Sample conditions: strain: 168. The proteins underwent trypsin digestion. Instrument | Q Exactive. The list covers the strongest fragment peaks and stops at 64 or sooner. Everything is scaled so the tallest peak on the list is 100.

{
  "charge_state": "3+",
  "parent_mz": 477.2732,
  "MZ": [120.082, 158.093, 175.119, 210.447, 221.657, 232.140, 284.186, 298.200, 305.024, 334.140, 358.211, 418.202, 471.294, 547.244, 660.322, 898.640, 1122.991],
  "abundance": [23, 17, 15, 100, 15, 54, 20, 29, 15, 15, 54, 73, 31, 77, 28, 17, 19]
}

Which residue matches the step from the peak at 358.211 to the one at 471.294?
The difference is 113.083, which corresponds to leucine or isoleucine (L/I), residue mass 113.084.

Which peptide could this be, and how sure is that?
#1 PFLLISVIEGEGR (very high)

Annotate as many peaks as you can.
120.082 = imm. F, 158.093 = y1-NH3+, 175.119 = y1+, 232.140 = y2+, 358.211 = b3+, 418.202 = y4+, 471.294 = b4+, 547.244 = y5+, 660.322 = y6+

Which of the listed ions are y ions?
y1, y2, y4, y5 and y6.

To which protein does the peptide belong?
Mannose-6-phosphate isomerase ManA (manA, O31646), residues 265 to 277.

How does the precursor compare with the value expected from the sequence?
Theoretical m/z = 477.2732, thus error = +0.1 ppm.

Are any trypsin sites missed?
Missed cleavages: none.